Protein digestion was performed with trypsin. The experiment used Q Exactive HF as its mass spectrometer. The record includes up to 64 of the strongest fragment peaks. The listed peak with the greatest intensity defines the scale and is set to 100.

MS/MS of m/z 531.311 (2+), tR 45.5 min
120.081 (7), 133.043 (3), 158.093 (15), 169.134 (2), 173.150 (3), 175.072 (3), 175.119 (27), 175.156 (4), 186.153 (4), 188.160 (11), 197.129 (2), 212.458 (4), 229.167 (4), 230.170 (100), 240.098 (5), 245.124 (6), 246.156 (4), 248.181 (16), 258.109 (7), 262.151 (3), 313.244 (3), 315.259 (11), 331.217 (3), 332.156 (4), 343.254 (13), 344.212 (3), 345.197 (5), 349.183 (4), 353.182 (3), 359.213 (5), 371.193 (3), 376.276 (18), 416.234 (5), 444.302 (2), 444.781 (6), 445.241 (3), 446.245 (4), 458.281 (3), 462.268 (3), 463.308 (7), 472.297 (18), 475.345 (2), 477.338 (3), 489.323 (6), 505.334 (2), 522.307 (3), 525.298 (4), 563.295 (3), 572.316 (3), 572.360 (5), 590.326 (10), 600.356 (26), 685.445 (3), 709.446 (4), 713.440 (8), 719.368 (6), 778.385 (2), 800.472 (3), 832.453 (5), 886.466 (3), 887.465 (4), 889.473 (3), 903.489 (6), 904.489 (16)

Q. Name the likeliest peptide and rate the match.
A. [TMT6plex]-IEQLSSR
Match confidence: 99%
Alternatives: none close

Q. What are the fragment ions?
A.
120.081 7 ?
133.043 3 ?
158.093 15 y1-NH3
169.134 2 ?
173.150 3 ?
175.072 3 ?
175.119 27 y1
175.156 4 ?
186.153 4 ?
188.160 11 ?
197.129 2 ?
212.458 4 ?
229.167 4 ?
230.170 100 cleaved tag
240.098 5 ?
245.124 6 y2-NH3
246.156 4 ?
248.181 16 ?
258.109 7 ?
262.151 3 y2
313.244 3 ?
315.259 11 a1
331.217 3 ?
332.156 4 y3-NH3
343.254 13 b1
344.212 3 ?
345.197 5 ?
349.183 4 y3
353.182 3 internal EQL-H2O
359.213 5 ?
371.193 3 internal EQL
376.276 18 ?
416.234 5 ?
444.302 2 a2
444.781 6 ?
445.241 3 y4-NH3
446.245 4 ?
458.281 3 ?
462.268 3 y4
463.308 7 ?
472.297 18 b2
475.345 2 ?
477.338 3 ?
489.323 6 ?
505.334 2 ?
522.307 3 precursor-H2O++
525.298 4 ?
563.295 3 ?
572.316 3 y5-H2O
572.360 5 a3
590.326 10 y5
600.356 26 b3
685.445 3 a4
709.446 4 ?
713.440 8 b4
719.368 6 y6
778.385 2 ?
800.472 3 b5
832.453 5 ?
886.466 3 ?
887.465 4 ?
889.473 3 ?
903.489 6 ?
904.489 16 ?

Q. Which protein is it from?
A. Endoribonuclease LACTB2 (Lactb2, Q99KR3), residues 8 to 14.

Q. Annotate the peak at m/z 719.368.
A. Assignment for m/z 719.368: y6, i.e. the last 6 residues (EQLSSR), charge 1+.